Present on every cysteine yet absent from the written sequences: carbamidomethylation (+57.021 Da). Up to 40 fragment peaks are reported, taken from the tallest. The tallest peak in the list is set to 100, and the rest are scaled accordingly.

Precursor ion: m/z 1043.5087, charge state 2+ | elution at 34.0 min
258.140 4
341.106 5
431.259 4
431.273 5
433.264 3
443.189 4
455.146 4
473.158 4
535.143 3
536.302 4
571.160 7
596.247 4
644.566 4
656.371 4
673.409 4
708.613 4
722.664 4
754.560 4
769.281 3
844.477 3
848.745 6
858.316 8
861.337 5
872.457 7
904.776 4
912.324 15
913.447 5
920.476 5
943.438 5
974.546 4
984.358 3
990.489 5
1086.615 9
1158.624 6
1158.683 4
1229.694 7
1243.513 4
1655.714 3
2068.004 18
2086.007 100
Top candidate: QDNDDAQAAALQ[Deamidated]TAAAVGVQK
Reliability: 0.55
Other candidates: QDNDDAQAAALQTAAAVGVQK selected as M+1, probability 0.35
A deamidated peptide is hard to tell from a heavier isotope of the unmodified one.
From protein: Periplasmic multidrug efflux lipoprotein (CCNA_00851, A0A0H3C5Q7)
Taxon: Caulobacter vibrioides
Measured neutral mass: 2085.003 Da
Fragment ions, taking the likeliest candidate:
258.140 4 y2-NH3+
341.106 5 b3-NH3+
431.259 4 y4+
431.273 5 ?
433.264 3 ?
443.189 4 ?
455.146 4 b4-H2O+
473.158 4 b4+
535.143 3 ?
536.302 4 ?
571.160 7 b5-NH3+
596.247 4 ?
644.566 4 ?
656.371 4 ?
673.409 4 ?
708.613 4 ?
722.664 4 ?
754.560 4 ?
769.281 3 b7-H2O+
844.477 3 y9+
848.745 6 ?
858.316 8 b8+
861.337 5 ?
872.457 7 ?
904.776 4 ?
912.324 15 b9-NH3+
913.447 5 y19-NH3++
920.476 5 ?
943.438 5 ?
974.546 4 ?
984.358 3 ?
990.489 5 ?
1086.615 9 y11+
1158.624 6 ?
1158.683 4 ?
1229.694 7 ?
1243.513 4 ?
1655.714 3 b17+
2068.004 18 ?
2086.007 100 ?

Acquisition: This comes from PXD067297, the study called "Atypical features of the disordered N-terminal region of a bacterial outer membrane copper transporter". The analysed material came from Caulobacter vibrioides NA1000. Sample details: strain: NA1000; medium: PYE. The digesting enzyme was trypsin. Instrument of acquisition: timsTOF Pro.